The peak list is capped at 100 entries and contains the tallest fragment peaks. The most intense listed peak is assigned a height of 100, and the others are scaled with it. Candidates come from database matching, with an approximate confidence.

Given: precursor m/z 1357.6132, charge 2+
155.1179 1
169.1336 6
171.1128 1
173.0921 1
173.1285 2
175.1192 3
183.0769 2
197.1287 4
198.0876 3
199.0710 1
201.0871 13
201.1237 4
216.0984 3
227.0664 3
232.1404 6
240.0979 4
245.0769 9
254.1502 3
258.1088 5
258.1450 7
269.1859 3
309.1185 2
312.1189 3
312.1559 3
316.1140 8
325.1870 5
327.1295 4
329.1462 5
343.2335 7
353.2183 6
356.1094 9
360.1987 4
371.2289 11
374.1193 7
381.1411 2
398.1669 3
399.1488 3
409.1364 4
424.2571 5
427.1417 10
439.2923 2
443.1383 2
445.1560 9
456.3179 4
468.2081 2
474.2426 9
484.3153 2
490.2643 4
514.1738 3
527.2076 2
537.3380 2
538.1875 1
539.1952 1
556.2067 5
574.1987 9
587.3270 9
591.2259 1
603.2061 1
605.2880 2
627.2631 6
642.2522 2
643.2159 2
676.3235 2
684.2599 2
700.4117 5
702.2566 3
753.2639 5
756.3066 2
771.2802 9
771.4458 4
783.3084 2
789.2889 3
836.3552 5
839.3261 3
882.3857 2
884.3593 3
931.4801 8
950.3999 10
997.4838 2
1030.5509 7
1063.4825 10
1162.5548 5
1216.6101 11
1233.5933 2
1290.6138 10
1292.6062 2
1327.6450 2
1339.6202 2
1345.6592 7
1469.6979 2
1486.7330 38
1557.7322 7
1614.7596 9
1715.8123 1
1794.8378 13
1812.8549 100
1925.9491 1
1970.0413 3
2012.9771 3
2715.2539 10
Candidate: EDEAEQSIPTGPDEGEVC(cam)ALLNQGR
Assignment confidence: very strong, 99%
Modifications: carbamidomethylation on C18 | Chemical formula: C110H176N32O46S | Monoisotopic mass: 2713.2137 Da | Backbone bonds with an ion: 21 of 24
Ions assigned:
* 1812.8549 = y17
* 201.0871 = internal EA
* 1794.8378 = y17-H2O
* 1216.6101 = y11
* 427.1417 = b4-H2O
* 771.2802 = b7-H2O
* 1614.7596 = y15
* 474.2426 = y4
* 445.1560 = b4
* 356.1094 = b3-H2O
* 245.0769 = b2
* 587.3270 = y5
* 574.1987 = b5
* 316.1140 = internal DEA
* 931.4801 = y8
* 374.1193 = b3
* 1557.7322 = y14
* 1345.6592 = y12
* 1030.5509 = y9
* 232.1404 = y2
* 627.2631 = internal PDEGEV
* 329.1462 = internal AEQ
* 1162.5548 = y22-NH3++
* 258.1088 = internal EQ
* 700.4117 = y6
* 201.1237 = internal SI
* 771.4458 = y7
* 240.0979 = internal EQ-H2O
* 360.1987 = y3
* 789.2889 = b7
* 2012.9771 = y19
* 702.2566 = b6
* 227.0664 = b2-H2O
* 175.1192 = y1
* 884.3593 = b8-H2O
* 198.0876 = internal QS-H2O
* 399.1488 = internal GPDE
* 216.0984 = internal QS
* 173.1285 = internal SI-CO
* 183.0769 = internal EA-H2O
* 1327.6450 = y12-H2O
* 468.2081 = internal PTGPD
* 1715.8123 = y16
* 1925.9491 = y18
* 173.0921 = internal EA-CO

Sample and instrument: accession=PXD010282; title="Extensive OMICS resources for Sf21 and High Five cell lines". The study covers Spodoptera frugiperda and Trichoplusia ni. Protease: trypsin. Processing: isotope clusters collapsed and converted to charge 1; other peaks left as measured.